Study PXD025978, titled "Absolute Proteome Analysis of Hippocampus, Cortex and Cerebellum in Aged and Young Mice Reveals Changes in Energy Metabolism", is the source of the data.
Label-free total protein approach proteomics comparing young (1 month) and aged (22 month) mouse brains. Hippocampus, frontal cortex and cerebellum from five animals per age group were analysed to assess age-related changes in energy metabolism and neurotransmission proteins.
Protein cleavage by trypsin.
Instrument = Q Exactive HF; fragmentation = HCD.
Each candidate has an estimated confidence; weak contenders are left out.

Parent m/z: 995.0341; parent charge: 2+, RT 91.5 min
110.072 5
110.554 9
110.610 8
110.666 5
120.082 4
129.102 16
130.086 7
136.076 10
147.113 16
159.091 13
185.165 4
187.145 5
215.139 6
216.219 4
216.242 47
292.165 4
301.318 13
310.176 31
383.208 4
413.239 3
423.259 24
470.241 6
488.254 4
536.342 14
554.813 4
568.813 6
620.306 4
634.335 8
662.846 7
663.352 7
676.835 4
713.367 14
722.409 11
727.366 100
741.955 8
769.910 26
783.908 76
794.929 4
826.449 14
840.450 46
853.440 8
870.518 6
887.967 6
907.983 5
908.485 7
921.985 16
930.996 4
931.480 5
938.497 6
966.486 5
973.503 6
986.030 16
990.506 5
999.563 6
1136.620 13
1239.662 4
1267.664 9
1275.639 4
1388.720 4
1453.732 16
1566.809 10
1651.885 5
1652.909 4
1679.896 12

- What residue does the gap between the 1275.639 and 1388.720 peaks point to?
  The spacing comes out at 113.081. That corresponds to leucine or isoleucine (L/I), residue mass 113.084.

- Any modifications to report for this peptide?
  None.

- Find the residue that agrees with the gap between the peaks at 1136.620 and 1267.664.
  A residue mass of 131.040, that of methionine (M), matches the observed gap of 131.044.

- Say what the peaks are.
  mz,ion
147.113,y1 +K
310.176,y2 +Y
423.259,y3 +L
536.342,y4 +I
722.409,y6 +GE
853.440,y7 +M
990.506,y8 +H
1275.639,y10 +RE
1388.720,y11 +I
794.929,y13^2+ +SI
887.967,y14^2+ +W
938.497,y15^2+ +T
215.139,b2 +IT
488.254,b4 +WS
870.518,b7 +IIR
999.563,b8 +E
1136.620,b9 +H
568.813,b9^2+
1267.664,b10 +M
634.335,b10^2+
662.846,b11^2+ +G
1453.732,b12 +E
727.366,b12^2+
1566.809,b13 +I
783.908,b13^2+
1679.896,b14 +L
840.450,b14^2+
921.985,b15^2+ +Y
129.102,y1-H2O
130.086,y1-NH3
292.165,y2-H2O
383.208,b3-H2O
470.241,b4-H2O
187.145,a2
1239.662,a10
986.030,p-H2O^2+
413.239,int(GEIL)
110.072,immonium H
136.076,immonium Y
159.091,immonium W
663.352,b11^2+ M+1

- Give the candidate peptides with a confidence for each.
  ITWSIIREHMGEILYK 0.99